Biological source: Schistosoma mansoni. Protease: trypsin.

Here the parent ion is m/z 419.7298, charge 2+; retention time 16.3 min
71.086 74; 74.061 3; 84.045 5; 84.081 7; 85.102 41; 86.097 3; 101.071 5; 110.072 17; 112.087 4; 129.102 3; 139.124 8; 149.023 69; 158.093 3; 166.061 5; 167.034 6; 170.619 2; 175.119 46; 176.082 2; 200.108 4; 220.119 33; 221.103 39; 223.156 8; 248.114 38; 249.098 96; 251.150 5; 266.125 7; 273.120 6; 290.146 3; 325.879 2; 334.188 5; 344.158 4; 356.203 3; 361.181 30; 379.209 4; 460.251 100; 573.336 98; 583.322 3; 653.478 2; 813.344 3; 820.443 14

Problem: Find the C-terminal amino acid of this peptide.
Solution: Arginine, symbol R.

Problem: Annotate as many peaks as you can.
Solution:
84.05 → immonium Q-NH3
86.10 → immonium L/I
101.07 → a1
110.07 → immonium H
112.09 → immonium R-NH3
158.09 → y1-NH3
175.12 → y1
223.16 → int. HI-CO
248.11 → b2-H2O
249.10 → b2-NH3
251.15 → int. HI
266.13 → b2
273.12 → y2-NH3
290.15 → y2
344.16 → y3-NH3
361.18 → y3
379.21 → b3
460.25 → y4
573.34 → y5

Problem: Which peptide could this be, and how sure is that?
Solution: {"QHIVADR": 0.99}

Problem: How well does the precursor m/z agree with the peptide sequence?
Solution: Against the calculated m/z of 419.7301, the error is -0.8 ppm.

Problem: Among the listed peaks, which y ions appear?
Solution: y1, y2, y3, y4 and y5.

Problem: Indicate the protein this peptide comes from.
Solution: Aquaporin-9 (A0A5K4F7U6), residues 12 to 18 (not unique: other genes encoding it, 1).